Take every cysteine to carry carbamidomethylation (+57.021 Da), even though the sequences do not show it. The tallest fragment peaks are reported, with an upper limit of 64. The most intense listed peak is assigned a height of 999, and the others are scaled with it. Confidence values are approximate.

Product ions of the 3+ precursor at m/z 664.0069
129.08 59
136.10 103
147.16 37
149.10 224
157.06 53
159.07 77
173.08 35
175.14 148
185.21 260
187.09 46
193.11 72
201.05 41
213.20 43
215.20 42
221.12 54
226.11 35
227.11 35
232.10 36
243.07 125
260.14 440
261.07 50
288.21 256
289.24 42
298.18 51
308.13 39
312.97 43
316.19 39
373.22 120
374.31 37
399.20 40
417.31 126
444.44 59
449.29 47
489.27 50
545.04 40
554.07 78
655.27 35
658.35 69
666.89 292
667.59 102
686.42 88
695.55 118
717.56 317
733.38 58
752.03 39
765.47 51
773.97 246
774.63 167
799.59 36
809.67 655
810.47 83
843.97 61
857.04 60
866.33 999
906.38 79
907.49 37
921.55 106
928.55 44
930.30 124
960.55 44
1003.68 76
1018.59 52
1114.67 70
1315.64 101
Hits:
1. MQLALTPEEAAFRDELR - 0.99
Molecular formula: C86H140N24O28S; Mass error: -0.0 ppm; Explained intensity: 59%; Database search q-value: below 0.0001; Protein: Acyl-CoA dehydrogenase (MSMEI_6339, I7FN87); Residues: 1-17
Fragment assignments: y15++ at 866.33, y14++ at 809.67, b2+ at 260.14, y12++ at 717.56, y11++ at 666.89, y2+ at 288.21, y13++ at 773.97, y1+ at 175.14, y3+ at 417.31, b2-NH3+ at 243.07, y16++ at 930.30, b3+ at 373.22, y11-NH3+ at 1315.64, y7+ at 906.38, y15-H2O++ at 857.04, y8++ at 489.27, y8-NH3+ at 960.55, y3-H2O+ at 399.20, b3+ iso1 at 374.31, y7+ iso1 at 907.49, a2+ at 232.10

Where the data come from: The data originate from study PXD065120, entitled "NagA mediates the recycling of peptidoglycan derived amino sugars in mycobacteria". The biological source of the sample is Mycolicibacterium smegmatis. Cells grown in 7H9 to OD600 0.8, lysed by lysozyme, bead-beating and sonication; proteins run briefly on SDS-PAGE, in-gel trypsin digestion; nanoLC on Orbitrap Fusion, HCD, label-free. Recorded for this sample: material: whole cells; medium: Middlebrook 7H9; time: mid-exponential phase (OD600 0.8); genotype: nagA deletion mutant. The protease here was trypsin. Data acquired on Orbitrap Fusion. Fragments were measured at unit resolution, so match them within 0.5 m/z.